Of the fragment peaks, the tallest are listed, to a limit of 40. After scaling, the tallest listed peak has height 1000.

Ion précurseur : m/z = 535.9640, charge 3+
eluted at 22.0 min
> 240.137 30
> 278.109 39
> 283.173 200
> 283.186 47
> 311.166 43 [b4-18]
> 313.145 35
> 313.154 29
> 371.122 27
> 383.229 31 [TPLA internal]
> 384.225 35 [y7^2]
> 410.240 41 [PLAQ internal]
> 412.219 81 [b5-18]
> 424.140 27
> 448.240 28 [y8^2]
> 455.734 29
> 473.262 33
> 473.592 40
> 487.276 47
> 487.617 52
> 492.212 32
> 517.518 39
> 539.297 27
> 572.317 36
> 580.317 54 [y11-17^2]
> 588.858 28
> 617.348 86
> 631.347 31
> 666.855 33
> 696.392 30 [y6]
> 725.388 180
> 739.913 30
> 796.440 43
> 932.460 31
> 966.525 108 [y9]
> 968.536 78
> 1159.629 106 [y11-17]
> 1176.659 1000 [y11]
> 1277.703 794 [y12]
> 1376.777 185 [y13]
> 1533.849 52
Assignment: AGTVTPLAQAGNPRPR (90%)
Theoretical neutral mass: 1604.8747 Da
Precursor mass error: -2.8 ppm
Share of listed intensity explained: 65%
Protein: Dihydroorotate dehydrogenase (quinone) (CCNA_00562, A0A0H3C744)
Protein positions: 82-97
Organism: Caulobacter vibrioides
Neutral mass: 1604.870 Da
Specificity: one end was not made by the enzyme
Order not fixed by the main ion series: A1-T3, P6-L7, G11-R16

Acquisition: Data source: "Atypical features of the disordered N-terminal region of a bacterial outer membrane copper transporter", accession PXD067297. The specimen is from Caulobacter vibrioides NA1000. Sample details: strain: NA1000; medium: PYE. Proteins were proteolysed with trypsin. Instrument of acquisition: timsTOF Pro.